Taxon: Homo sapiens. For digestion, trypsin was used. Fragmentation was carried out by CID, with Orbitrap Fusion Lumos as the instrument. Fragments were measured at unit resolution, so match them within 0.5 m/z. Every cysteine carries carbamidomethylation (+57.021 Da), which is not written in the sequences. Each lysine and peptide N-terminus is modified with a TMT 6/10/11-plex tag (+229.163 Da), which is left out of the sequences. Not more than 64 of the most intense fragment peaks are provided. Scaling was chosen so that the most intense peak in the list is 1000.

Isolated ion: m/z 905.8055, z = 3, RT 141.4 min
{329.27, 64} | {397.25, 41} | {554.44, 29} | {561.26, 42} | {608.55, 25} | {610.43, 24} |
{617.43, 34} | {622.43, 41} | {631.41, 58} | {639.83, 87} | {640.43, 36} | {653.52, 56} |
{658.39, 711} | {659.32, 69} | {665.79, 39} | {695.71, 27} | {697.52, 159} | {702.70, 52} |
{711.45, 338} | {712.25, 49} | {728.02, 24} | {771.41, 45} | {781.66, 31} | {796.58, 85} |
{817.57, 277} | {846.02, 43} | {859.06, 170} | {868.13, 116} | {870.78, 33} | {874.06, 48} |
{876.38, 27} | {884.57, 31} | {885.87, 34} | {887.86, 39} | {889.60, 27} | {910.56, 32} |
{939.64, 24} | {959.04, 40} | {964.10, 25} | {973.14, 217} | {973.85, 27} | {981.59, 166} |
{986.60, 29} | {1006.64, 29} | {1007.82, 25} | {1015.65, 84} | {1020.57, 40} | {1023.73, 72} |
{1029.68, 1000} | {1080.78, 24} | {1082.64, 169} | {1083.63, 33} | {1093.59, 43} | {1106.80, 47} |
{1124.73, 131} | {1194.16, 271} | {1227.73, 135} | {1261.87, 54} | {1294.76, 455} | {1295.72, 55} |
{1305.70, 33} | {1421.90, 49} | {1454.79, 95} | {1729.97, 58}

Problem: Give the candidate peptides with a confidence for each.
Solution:
1. VPAGVQELTHCPDTPLLPPSDSR (99%)

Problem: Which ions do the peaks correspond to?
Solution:
561.26 y5
658.39 y6
771.41 y7
884.57 y8
981.59 y9
1082.64 y10
1294.76 y12
1454.79 y13
728.02 y13^2
796.58 y14^2
1194.16 y22^2
329.27 b1
554.44 b4
653.52 b5
781.66 b6
910.56 b7
1023.73 b8
1124.73 b9
1261.87 b10
631.41 b10^2
1421.90 b11
711.45 b11^2
817.57 b13^2
868.13 b14^2
973.14 b16^2
1029.68 b17^2
1227.73 b21^2
640.43 y6-H2O
959.04 y17-H2O^2
1006.64 b8-NH3
1106.80 b9-H2O
859.06 b14-H2O^2
964.10 b16-H2O^2
1020.57 b17-H2O^2
659.32 y6+i
1083.63 y10+i
1295.72 y12+i

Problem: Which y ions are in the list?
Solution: y5, y6, y7, y8, y9, y10, y12, y13, y14 and y22.